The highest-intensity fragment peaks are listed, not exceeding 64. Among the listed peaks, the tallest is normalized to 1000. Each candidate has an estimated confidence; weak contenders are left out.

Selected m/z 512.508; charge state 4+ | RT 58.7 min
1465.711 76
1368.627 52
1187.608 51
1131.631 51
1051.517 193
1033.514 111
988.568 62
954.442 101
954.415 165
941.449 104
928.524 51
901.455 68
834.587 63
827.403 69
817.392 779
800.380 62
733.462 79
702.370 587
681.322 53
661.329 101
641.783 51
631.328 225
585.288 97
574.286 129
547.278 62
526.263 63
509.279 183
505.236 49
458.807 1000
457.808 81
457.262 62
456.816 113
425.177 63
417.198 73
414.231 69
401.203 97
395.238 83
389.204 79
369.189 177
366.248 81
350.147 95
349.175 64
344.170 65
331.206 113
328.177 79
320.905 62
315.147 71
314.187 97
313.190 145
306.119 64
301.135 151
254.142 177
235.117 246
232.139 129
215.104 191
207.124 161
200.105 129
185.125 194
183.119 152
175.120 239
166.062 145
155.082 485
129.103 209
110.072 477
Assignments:
175.12,y1+ +R
232.14,y2+ +G
331.21,y3+ +V
631.33,y6+ +GGW
702.37,y7+ +A
817.39,y8+ +D
954.44,y9+ +H
1051.52,y10+ +P
526.26,y10++
200.11,b2+ +QA
313.19,b3+ +L
314.19,y3-NH3+
800.38,y8-NH3+
1033.51,y10-H2O+
509.28,b5-H2O+
350.15,int. DPH
110.07,imm(H)
Likeliest peptide: QALVDTPGVDPHDAGGWVGR
Probability: 99%
Formula: C89H135N27O29
Monoisotopic mass: 2045.9919 Da
Share of listed intensity explained: 39%
Cleavages seen: 10 of 19
Source protein: 3-oxoacyl-(Acyl-carrier-protein) synthase (Cgl0836, Q8NS46)
Protein positions: 603-622
Neutral mass: 2046.003 Da

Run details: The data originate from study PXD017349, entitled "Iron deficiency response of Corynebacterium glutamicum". The sample under study is from Corynebacterium glutamicum ATCC 13032. The digestion used trypsin. Analysis was carried out on TripleTOF 6600.